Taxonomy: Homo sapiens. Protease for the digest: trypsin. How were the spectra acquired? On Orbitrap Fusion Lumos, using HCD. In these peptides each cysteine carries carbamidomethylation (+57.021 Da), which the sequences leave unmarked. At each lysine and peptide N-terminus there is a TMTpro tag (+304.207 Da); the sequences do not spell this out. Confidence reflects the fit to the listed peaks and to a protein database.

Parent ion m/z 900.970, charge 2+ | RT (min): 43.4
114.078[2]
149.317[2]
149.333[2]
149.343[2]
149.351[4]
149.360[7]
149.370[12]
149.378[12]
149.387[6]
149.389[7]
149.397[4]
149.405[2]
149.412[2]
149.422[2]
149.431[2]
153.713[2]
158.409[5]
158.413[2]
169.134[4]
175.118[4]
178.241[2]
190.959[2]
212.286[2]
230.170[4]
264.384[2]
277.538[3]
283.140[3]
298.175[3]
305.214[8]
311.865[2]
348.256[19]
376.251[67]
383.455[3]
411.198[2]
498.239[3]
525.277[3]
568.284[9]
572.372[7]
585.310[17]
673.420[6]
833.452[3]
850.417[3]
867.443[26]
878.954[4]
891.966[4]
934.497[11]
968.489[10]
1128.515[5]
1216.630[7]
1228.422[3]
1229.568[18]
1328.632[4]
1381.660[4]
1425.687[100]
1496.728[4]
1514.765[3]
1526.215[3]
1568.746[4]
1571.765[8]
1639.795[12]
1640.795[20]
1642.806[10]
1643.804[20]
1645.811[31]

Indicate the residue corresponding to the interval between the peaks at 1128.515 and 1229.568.
It works out to 101.053, which fits threonine (T) (residue mass 101.048).

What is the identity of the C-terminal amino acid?
R, arginine.

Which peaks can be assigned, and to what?
y1 (175.118), internal PGQ (283.140), internal PVT (298.175), cleaved tag (305.214), a1 (348.256), b1 (376.251), internal QPGQ (411.198), y5-NH3 (568.284), b3 (572.372), y5 (585.310), b4 (673.420), b5 (833.452), y8-NH3 (850.417), y8 (867.443), p-H2O^2+ (891.966), b6 (934.497), y9 (968.489), y10 (1128.515), b9 (1216.630), y11 (1229.568), y12 (1328.632), y13 (1425.687)

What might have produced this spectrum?
APVTCTPGQPGQQR
Certainty: 99%

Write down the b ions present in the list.
b1, b3, b4, b5, b6 and b9.

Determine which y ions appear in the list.
y1, y5, y8, y9, y10, y11, y12 and y13.

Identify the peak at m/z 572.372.
Peak at m/z 572.372, assigned b3: the first 3 residues (APV), charge 1+.

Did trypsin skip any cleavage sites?
No, none.